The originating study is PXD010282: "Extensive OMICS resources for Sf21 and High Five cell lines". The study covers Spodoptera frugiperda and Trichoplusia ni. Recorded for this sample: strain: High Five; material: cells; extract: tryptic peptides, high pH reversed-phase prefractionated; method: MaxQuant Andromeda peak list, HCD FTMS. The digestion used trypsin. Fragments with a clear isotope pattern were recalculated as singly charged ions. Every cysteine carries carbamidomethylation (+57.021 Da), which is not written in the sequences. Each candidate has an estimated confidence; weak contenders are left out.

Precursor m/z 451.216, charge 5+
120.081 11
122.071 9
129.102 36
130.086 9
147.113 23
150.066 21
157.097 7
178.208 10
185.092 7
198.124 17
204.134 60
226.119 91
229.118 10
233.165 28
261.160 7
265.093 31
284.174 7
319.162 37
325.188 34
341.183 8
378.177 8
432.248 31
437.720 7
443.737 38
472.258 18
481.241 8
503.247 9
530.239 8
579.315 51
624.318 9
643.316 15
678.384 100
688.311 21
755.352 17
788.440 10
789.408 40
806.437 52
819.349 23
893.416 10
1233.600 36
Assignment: SPDKPADLHMVEIMEM[+15.9949]QHK, 0.85; other, 0.15
Calculated mass: 2251.0435 Da | Backbone bonds with an ion: 6 of 18 | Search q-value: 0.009 | Source protein: T-complex protein 1 subunit zeta (LOC113496326, A0A7E5VT10) | Residues: 181-199 | Taxon: Trichoplusia ni
Fragment matches: 129.102 y1-18, 819.349 y6, 147.113 y1, 688.311 y5, 755.352 y6-64, 130.086 y1-17, 481.241 b9(2+), 284.174 y2, 157.097 a2, 185.092 b2